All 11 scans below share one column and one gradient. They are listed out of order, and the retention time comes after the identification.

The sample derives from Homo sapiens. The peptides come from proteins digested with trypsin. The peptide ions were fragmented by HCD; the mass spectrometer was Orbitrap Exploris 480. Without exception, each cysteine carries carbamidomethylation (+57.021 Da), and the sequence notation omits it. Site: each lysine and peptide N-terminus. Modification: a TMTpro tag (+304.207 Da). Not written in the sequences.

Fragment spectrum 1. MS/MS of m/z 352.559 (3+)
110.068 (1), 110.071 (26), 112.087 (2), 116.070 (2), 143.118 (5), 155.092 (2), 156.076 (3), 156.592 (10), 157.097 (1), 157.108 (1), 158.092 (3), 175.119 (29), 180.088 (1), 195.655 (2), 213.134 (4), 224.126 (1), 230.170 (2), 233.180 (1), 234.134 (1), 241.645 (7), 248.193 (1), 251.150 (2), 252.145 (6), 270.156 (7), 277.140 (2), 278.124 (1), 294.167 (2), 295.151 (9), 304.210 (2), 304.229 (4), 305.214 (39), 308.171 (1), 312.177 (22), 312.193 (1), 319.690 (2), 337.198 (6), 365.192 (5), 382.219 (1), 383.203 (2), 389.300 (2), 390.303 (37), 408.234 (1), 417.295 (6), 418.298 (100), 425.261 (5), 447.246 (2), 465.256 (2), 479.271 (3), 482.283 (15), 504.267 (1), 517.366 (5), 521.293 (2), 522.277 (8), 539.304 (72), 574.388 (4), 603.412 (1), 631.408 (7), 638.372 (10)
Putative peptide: LVGGLHR
Confidence: 99%
Other possibilities: none in contention
Peak labels: 175.119 [y(1)+] | 312.177 [y(2)+] | 156.592 [y(2)++] | 425.261 [y(3)+] | 213.134 [y(3)++] | 482.283 [y(4)+] | 241.645 [y(4)++] | 539.304 [y(5)+] | 270.156 [y(5)++] | 638.372 [y(6)+] | 319.690 [y(6)++] | 418.298 [b(1)+] | 517.366 [b(2)+] | 574.388 [b(3)+] | 631.408 [b(4)+] | 157.108 [y(1)-H2O+] | 158.092 [y(1)-NH3+] | 294.167 [y(2)-H2O+] | 295.151 [y(2)-NH3+] | 408.234 [y(3)-NH3+] | 465.256 [y(4)-NH3+] | 522.277 [y(5)-NH3+] | 390.303 [a(1)+] | 603.412 [a(4)+] | 157.097 [int. VG] | 251.150 [int. LH] | 308.171 [int. GLH] | 365.192 [int. GGLH] | 110.071 [Imm-H] | 112.087 [Imm-R-NH3] | 305.214 [tag ion]
tR = 38.3 min

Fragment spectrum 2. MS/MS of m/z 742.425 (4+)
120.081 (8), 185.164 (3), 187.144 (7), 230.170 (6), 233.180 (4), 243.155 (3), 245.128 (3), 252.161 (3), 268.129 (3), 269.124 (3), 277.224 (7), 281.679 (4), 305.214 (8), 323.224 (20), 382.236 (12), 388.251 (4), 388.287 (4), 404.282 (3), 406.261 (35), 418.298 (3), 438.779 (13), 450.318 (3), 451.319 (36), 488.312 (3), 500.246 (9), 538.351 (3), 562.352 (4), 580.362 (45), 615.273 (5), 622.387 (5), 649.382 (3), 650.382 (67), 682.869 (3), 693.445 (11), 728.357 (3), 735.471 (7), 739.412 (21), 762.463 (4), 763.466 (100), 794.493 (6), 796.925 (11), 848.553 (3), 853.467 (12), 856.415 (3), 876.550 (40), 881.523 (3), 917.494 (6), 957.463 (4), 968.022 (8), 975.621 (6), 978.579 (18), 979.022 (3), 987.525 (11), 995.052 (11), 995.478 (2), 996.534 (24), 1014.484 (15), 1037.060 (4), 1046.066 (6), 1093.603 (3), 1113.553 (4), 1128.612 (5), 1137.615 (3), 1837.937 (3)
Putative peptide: TPFLLVGTQIDLRDDPSTIEK
Confidence: 99%
Other possibilities: none in contention
Peak labels: 451.319 [y(1)+] | 580.362 [y(2)+] | 693.445 [y(3)+] | 794.493 [y(4)+] | 881.523 [y(5)+] | 978.579 [y(6)+] | 1093.603 [y(7)+] | 682.869 [y(9)++] | 739.412 [y(10)++] | 796.925 [y(11)++] | 853.467 [y(12)++] | 917.494 [y(13)++] | 968.022 [y(14)++] | 996.534 [y(15)++] | 1046.066 [y(16)++] | 406.261 [b(1)+] | 650.382 [b(3)+] | 763.466 [b(4)+] | 876.550 [b(5)+] | 975.621 [b(6)+] | 995.052 [b(15)++] | 1137.615 [b(18)++] | 562.352 [y(2)-H2O+] | 281.679 [y(2)-H2O++] | 987.525 [y(15)-H2O++] | 1037.060 [y(16)-H2O++] | 1128.612 [b(18)-H2O++] | 622.387 [a(3)+] | 735.471 [a(4)+] | 848.553 [a(5)+] | 245.128 [int. PF] | 500.246 [int. DLRD] | 120.081 [Imm-F] | 305.214 [tag ion]
tR = 98.2 min

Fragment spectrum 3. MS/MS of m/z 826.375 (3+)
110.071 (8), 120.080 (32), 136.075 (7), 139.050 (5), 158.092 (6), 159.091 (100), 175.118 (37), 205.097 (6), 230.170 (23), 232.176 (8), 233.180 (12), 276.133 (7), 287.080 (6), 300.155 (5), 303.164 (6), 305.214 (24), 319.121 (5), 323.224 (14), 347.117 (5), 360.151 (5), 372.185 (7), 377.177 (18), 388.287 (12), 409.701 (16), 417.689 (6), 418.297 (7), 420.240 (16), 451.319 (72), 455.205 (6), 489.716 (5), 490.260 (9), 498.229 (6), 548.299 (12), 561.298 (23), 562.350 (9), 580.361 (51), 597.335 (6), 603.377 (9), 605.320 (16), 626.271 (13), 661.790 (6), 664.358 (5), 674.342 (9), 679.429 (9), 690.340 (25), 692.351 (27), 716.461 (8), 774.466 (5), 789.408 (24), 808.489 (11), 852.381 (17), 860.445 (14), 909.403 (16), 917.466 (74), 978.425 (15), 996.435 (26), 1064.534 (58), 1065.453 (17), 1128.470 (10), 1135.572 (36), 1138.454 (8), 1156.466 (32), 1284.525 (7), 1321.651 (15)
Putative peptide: DQGSCGSCWAFGAVEAISDR
Confidence: 99%
Other possibilities: none in contention
Peak labels: 175.118 [y(1)+] | 377.177 [y(3)+] | 490.260 [y(4)+] | 561.298 [y(5)+] | 690.340 [y(6)+] | 789.408 [y(7)+] | 860.445 [y(8)+] | 917.466 [y(9)+] | 1064.534 [y(10)+] | 1135.572 [y(11)+] | 1321.651 [y(12)+] | 420.240 [b(1)+] | 548.299 [b(2)+] | 605.320 [b(3)+] | 692.351 [b(4)+] | 852.381 [b(5)+] | 909.403 [b(6)+] | 996.435 [b(7)+] | 1156.466 [b(8)+] | 158.092 [y(1)-NH3+] | 360.151 [y(3)-NH3+] | 674.342 [b(4)-H2O+] | 978.425 [b(7)-H2O+] | 1138.454 [b(8)-H2O+] | 664.358 [a(4)+] | 1128.470 [a(8)+] | 205.097 [int. FG] | 276.133 [int. AFG] | 300.155 [int. AVE] | 319.121 [int. CW-CO] | 347.117 [int. CW] | 120.080 [Imm-F] | 159.091 [Imm-W] | 305.214 [tag ion]
tR = 92.6 min

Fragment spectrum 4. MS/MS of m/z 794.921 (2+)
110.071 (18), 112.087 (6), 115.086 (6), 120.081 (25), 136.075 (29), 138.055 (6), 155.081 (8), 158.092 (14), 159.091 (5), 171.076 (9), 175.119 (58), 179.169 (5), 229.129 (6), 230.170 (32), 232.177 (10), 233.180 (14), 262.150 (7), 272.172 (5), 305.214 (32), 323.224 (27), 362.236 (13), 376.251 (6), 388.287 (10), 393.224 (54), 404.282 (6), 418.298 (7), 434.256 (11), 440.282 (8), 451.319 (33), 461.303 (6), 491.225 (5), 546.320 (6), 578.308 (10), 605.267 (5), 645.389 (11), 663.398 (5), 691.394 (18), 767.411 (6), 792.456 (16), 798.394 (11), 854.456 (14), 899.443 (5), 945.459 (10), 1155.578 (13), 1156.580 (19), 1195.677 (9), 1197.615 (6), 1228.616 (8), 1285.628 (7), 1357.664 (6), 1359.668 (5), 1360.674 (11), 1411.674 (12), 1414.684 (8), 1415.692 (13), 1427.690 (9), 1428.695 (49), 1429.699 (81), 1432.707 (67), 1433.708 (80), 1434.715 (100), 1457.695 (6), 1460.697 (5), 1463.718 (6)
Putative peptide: EGSIYLNDFAR
Confidence: 90%
Other possibilities: none in contention
Peak labels: 175.119 [y(1)+] | 393.224 [y(3)+] | 1155.578 [y(10)+] | 434.256 [b(1)+] | 578.308 [b(3)+] | 691.394 [b(4)+] | 854.456 [b(5)+] | 158.092 [y(1)-NH3+] | 229.129 [y(2)-NH3+] | 491.225 [y(4)-NH3+] | 605.267 [y(5)-NH3+] | 663.398 [a(4)+] | 112.087 [Imm-R-NH3] | 120.081 [Imm-F] | 136.075 [Imm-Y] | 305.214 [tag ion]
tR = 76.5 min

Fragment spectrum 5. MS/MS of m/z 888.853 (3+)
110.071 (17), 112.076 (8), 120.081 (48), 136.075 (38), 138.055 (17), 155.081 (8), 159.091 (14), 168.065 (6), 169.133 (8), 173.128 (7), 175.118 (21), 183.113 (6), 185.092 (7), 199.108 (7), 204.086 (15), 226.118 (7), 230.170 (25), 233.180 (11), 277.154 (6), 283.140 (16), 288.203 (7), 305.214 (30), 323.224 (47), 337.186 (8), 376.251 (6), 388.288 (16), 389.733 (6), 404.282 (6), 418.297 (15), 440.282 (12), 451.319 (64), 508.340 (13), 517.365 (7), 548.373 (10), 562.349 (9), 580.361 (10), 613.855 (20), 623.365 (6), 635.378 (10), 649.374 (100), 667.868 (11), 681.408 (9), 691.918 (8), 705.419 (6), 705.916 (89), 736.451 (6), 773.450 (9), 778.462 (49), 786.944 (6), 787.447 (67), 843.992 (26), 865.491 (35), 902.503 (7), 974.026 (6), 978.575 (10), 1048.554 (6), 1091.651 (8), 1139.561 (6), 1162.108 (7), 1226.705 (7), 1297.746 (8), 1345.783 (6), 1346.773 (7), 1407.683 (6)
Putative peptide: REPIPSLEAIYLLSPTEK
Confidence: 99%
Other possibilities: none in contention
Peak labels: 451.319 [y(1)+] | 580.361 [y(2)+] | 681.408 [y(3)+] | 778.462 [y(4)+] | 389.733 [y(4)++] | 865.491 [y(5)+] | 978.575 [y(6)+] | 1091.651 [y(7)+] | 1226.705 [b(8)+] | 613.855 [b(8)++] | 1297.746 [b(9)+] | 649.374 [b(9)++] | 705.916 [b(10)++] | 787.447 [b(11)++] | 843.992 [b(12)++] | 562.349 [y(2)-H2O+] | 185.092 [int. PS] | 199.108 [int. PT] | 277.154 [int. IY] | 136.075 [Imm-Y] | 305.214 [tag ion]
tR = 97.8 min

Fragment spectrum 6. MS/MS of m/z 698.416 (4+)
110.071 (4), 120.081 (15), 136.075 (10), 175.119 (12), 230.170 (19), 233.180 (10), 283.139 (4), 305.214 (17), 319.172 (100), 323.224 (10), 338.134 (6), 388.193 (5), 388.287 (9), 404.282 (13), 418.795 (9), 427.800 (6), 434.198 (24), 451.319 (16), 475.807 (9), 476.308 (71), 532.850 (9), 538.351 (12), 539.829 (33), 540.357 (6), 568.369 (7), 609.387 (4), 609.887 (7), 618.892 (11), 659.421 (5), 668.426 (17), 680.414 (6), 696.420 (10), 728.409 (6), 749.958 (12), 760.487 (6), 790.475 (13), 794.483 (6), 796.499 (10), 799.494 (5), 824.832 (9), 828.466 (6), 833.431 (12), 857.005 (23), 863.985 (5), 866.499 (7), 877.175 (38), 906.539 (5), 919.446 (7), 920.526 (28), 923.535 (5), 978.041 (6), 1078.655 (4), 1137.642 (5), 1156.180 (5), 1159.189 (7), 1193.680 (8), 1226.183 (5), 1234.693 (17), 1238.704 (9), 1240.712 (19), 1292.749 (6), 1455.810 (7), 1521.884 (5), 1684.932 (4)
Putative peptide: VKDLATVYVDVLKDSGR
Confidence: 99%
Other possibilities: none in contention
Peak labels: 175.119 [y(1)+] | 319.172 [y(3)+] | 434.198 [y(4)+] | 866.499 [y(5)+] | 1078.655 [y(7)+] | 539.829 [y(7)++] | 1193.680 [y(8)+] | 1292.749 [y(9)+] | 1455.810 [y(10)+] | 728.409 [y(10)++] | 828.466 [y(12)++] | 863.985 [y(13)++] | 920.526 [y(14)++] | 978.041 [y(15)++] | 404.282 [b(1)+] | 418.795 [b(2)++] | 476.308 [b(3)++] | 532.850 [b(4)++] | 568.369 [b(5)++] | 618.892 [b(6)++] | 668.426 [b(7)++] | 749.958 [b(8)++] | 799.494 [b(9)++] | 857.005 [b(10)++] | 906.539 [b(11)++] | 824.832 [b(14)+++] | 609.887 [b(6)-H2O++] | 659.421 [b(7)-H2O++] | 760.487 [int. DVLK] | 136.075 [Imm-Y] | 305.214 [tag ion]
tR = 90.5 min

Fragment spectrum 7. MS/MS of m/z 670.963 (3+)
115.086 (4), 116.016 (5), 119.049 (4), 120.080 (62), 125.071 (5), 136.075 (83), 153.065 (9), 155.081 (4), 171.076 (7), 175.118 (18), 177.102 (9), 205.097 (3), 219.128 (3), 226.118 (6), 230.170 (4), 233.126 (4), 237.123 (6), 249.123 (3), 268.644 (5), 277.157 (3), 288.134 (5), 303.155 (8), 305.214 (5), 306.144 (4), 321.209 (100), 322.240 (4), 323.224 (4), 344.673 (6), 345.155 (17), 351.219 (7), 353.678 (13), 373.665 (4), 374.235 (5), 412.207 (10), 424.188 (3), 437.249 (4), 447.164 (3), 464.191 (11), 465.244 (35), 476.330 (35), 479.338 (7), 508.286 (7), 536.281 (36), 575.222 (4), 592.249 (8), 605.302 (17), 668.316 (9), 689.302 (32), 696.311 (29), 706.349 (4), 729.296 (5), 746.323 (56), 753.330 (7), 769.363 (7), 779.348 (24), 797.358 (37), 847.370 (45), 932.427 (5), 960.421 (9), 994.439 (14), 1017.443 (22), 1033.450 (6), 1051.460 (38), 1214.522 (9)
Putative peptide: CACTYGFTGPQCER
Confidence: 99%
Other possibilities: none in contention
Peak labels: 175.118 [y(1)+] | 464.191 [y(3)+] | 592.249 [y(4)+] | 689.302 [y(5)+] | 345.155 [y(5)++] | 746.323 [y(6)+] | 373.665 [y(6)++] | 847.370 [y(7)+] | 424.188 [y(7)++] | 994.439 [y(8)+] | 1051.460 [y(9)+] | 1214.522 [y(10)+] | 465.244 [b(1)+] | 536.281 [b(2)+] | 696.311 [b(3)+] | 797.358 [b(4)+] | 960.421 [b(5)+] | 1017.443 [b(6)+] | 447.164 [y(3)-NH3+] | 575.222 [y(4)-NH3+] | 729.296 [y(6)-NH3+] | 1033.450 [y(9)-H2O+] | 779.348 [b(4)-H2O+] | 437.249 [a(1)+] | 508.286 [a(2)+] | 668.316 [a(3)+] | 769.363 [a(4)+] | 932.427 [a(5)+] | 155.081 [int. GP] | 177.102 [int. GF-CO] | 205.097 [int. GF] | 226.118 [int. PQ] | 249.123 [int. FT] | 288.134 [int. GFT-H2O] | 306.144 [int. GFT] | 120.080 [Imm-F] | 136.075 [Imm-Y] | 305.214 [tag ion]
tR = 53.4 min

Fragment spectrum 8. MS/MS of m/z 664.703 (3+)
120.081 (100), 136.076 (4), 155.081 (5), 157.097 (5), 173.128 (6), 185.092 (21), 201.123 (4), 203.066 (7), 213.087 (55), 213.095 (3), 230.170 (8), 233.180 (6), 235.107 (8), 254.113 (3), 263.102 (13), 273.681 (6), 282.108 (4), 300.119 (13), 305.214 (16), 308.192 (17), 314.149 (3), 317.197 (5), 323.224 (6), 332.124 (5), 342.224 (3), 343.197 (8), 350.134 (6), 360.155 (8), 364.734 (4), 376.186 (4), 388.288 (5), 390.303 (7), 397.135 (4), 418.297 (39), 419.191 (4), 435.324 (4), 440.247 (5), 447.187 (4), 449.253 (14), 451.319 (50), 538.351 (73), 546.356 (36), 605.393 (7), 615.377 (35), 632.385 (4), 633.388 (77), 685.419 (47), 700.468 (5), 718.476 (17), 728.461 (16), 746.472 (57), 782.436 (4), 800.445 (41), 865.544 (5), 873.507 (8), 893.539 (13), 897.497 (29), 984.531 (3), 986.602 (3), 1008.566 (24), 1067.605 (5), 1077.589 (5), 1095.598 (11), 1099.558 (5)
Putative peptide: LQSLFDSPDFSK
Confidence: 99%
Other possibilities: none in contention
Peak labels: 451.319 [y(1)+] | 538.351 [y(2)+] | 685.419 [y(3)+] | 800.445 [y(4)+] | 897.497 [y(5)+] | 449.253 [y(5)++] | 984.531 [y(6)+] | 1099.558 [y(7)+] | 418.297 [b(1)+] | 546.356 [b(2)+] | 633.388 [b(3)+] | 746.472 [b(4)+] | 893.539 [b(5)+] | 1008.566 [b(6)+] | 1095.598 [b(7)+] | 782.436 [y(4)-H2O+] | 440.247 [y(5)-H2O++] | 615.377 [b(3)-H2O+] | 728.461 [b(4)-H2O+] | 1077.589 [b(7)-H2O+] | 390.303 [a(1)+] | 605.393 [a(3)+] | 718.476 [a(4)+] | 865.544 [a(5)+] | 1067.605 [a(7)+] | 157.097 [int. SP-CO] | 173.128 [int. SL-CO] | 185.092 [int. SP] | 201.123 [int. SL] | 203.066 [int. DS] | 213.087 [int. PD] | 235.107 [int. FS] | 263.102 [int. FD] | 282.108 [int. DSP-H2O] | 300.119 [int. DSP] | 332.124 [int. FDS-H2O] | 350.134 [int. FDS] | 360.155 [int. PDF] | 376.186 [int. LFD] | 447.187 [int. FDSP] | 120.081 [Imm-F] | 305.214 [tag ion]
tR = 98.0 min

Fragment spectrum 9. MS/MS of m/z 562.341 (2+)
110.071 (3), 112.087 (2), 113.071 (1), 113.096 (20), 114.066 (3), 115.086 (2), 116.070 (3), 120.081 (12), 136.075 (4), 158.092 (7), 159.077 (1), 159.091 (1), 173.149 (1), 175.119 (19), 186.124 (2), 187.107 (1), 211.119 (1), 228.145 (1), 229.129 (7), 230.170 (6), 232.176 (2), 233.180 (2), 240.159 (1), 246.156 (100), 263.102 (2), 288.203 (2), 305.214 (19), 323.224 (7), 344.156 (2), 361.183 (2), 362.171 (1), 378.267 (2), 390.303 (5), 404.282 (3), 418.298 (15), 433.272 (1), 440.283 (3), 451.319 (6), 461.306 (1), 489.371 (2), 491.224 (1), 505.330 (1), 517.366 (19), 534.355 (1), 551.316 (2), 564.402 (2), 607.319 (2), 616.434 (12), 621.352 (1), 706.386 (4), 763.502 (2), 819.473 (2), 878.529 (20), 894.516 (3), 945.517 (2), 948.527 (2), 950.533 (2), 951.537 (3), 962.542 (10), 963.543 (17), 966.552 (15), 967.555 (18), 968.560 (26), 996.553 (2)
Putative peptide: LVVFDAR
Confidence: 99%
Other possibilities: none in contention
Peak labels: 175.119 [y(1)+] | 246.156 [y(2)+] | 361.183 [y(3)+] | 607.319 [y(5)+] | 706.386 [y(6)+] | 418.298 [b(1)+] | 517.366 [b(2)+] | 616.434 [b(3)+] | 763.502 [b(4)+] | 878.529 [b(5)+] | 158.092 [y(1)-NH3+] | 228.145 [y(2)-H2O+] | 229.129 [y(2)-NH3+] | 344.156 [y(3)-NH3+] | 491.224 [y(4)-NH3+] | 390.303 [a(1)+] | 489.371 [a(2)+] | 263.102 [int. FD] | 362.171 [int. VFD] | 112.087 [Imm-R-NH3] | 120.081 [Imm-F] | 305.214 [tag ion]
tR = 77.6 min

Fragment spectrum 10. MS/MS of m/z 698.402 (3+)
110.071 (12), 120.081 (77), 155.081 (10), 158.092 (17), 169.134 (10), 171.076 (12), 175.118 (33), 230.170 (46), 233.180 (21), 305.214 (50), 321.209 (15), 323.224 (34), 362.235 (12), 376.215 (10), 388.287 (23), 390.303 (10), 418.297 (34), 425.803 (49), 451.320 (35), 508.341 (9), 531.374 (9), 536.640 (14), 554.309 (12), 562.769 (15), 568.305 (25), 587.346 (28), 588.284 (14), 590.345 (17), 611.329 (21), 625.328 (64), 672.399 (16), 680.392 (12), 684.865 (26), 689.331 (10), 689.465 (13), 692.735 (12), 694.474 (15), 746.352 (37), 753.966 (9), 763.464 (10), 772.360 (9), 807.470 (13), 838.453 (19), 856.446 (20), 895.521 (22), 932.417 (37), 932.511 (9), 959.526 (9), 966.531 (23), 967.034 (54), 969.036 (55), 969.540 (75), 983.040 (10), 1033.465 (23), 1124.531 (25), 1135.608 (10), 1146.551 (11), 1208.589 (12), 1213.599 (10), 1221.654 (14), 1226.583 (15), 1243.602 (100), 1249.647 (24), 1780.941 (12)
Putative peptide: LKPLTGEGTAGGGGGGR
Confidence: 99%
Other possibilities: none in contention
Peak labels: 175.118 [y(1)+] | 588.284 [y(8)+] | 689.331 [y(9)+] | 746.352 [y(10)+] | 932.417 [y(12)+] | 1033.465 [y(13)+] | 1146.551 [y(14)+] | 1243.602 [y(15)+] | 838.453 [y(16)++] | 418.297 [b(1)+] | 425.803 [b(2)++] | 158.092 [y(1)-NH3+] | 1226.583 [y(15)-NH3+] | 390.303 [a(1)+] | 305.214 [tag ion]
tR = 50.5 min

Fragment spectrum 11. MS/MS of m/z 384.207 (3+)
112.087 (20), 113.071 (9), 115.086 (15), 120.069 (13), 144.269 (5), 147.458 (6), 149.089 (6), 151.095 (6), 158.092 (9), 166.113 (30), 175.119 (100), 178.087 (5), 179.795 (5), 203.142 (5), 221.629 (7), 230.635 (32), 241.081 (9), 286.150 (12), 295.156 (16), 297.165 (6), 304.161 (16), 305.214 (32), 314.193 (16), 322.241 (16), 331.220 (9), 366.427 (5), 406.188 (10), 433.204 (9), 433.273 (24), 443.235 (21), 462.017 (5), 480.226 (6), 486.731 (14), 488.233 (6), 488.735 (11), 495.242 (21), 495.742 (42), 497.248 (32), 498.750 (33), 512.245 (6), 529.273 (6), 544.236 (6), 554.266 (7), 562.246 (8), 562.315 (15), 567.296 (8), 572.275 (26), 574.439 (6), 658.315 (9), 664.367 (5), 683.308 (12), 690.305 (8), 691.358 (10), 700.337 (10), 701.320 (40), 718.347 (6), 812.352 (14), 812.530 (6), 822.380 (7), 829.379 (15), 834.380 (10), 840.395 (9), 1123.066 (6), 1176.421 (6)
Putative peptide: AGEEERR
Confidence: 95%
Other possibilities: none in contention
Peak labels: 175.119 [y(1)+] | 331.220 [y(2)+] | 166.113 [y(2)++] | 230.635 [y(3)++] | 295.156 [y(4)++] | 718.347 [y(5)+] | 433.273 [b(2)+] | 562.315 [b(3)+] | 691.358 [b(4)+] | 158.092 [y(1)-NH3+] | 314.193 [y(2)-NH3+] | 443.235 [y(3)-NH3+] | 221.629 [y(3)-H2O++] | 572.275 [y(4)-NH3+] | 286.150 [y(4)-H2O++] | 700.337 [y(5)-H2O+] | 701.320 [y(5)-NH3+] | 544.236 [int. EEER] | 112.087 [Imm-R-NH3] | 305.214 [tag ion]
tR = 14.4 min